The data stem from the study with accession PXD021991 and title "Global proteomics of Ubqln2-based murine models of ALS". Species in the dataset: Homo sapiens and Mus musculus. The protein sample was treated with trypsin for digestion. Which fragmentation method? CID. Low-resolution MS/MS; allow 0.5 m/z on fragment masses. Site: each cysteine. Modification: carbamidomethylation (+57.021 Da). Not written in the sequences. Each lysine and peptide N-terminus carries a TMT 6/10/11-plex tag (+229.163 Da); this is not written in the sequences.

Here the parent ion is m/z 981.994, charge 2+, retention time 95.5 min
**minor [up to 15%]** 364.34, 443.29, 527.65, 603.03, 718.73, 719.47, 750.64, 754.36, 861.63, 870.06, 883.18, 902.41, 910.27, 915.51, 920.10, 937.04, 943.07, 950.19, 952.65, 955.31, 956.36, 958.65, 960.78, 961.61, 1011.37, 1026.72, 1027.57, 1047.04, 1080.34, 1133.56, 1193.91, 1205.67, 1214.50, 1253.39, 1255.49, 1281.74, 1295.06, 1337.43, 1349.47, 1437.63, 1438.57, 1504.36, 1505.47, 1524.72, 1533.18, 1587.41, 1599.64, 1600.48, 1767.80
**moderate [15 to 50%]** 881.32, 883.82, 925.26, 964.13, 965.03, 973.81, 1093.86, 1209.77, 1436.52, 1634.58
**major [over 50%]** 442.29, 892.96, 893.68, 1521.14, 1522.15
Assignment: VLPPNTTQEQVYNAC
Confidence: confident
Calculated monoisotopic mass: 1961.9720 Da
Intensity explained: 25%
Bonds covered: 5 of 14
Precursor neutral mass: 1961.973 Da
Specificity: one end was not made by the enzyme
Residues whose order the peaks leave open: V1-L2, P3-N5, Q8-E9, Q10-Y12, N13-C15
Fragment matches:
y3 364.34
y6 754.36
y8 1011.37
y13 1522.15
b2 442.29
b5 750.64
b7 952.65
b9 1209.77
b2 isotope 443.29